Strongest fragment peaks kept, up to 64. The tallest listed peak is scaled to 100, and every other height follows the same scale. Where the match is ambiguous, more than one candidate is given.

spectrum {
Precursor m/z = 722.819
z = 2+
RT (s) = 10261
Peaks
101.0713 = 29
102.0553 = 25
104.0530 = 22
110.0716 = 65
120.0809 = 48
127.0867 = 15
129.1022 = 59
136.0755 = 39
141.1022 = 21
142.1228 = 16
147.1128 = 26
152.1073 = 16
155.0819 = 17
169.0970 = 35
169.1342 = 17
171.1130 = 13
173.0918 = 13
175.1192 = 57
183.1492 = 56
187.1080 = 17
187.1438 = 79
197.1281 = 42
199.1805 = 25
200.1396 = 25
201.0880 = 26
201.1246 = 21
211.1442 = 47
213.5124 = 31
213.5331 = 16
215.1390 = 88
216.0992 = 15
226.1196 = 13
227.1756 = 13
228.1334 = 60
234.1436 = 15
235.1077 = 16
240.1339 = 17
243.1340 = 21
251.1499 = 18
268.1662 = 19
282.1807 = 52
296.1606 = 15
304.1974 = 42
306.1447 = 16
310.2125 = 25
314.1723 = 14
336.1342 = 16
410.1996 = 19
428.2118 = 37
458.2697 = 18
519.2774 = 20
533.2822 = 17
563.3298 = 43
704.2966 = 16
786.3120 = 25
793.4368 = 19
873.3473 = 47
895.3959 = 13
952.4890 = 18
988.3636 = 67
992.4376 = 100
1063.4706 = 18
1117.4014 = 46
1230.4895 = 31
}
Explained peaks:
E immonium 102.0553
Y immonium 136.0755
y1 175.1192
a2 187.1438
b2-H2O 197.1281
b2 215.1390
b3-H2O 310.2125
y2 336.1342
y6 786.3120
y7 873.3473
y8 988.3636
y9 1117.4014
y10 1230.4895
Sequence: LTLEDSGTYEC[Carboxymethyl]R
Posterior probability: 99%
Modified residues: carboxymethylation on C11
Theoretical neutral mass: 1443.6188 Da
Neutral mass: 1443.623 Da

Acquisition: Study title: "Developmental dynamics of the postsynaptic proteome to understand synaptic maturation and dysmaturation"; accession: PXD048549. Species listed for the study: Callithrix jacchus and Mus musculus. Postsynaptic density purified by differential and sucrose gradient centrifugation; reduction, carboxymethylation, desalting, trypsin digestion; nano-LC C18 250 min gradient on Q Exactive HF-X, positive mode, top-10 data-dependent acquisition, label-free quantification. The sample: health: normal; time: adult; extract: postsynaptic density fraction. The protease here was trypsin. The instrument in this experiment was Q Exactive HF-X; ions were fragmented by HCD.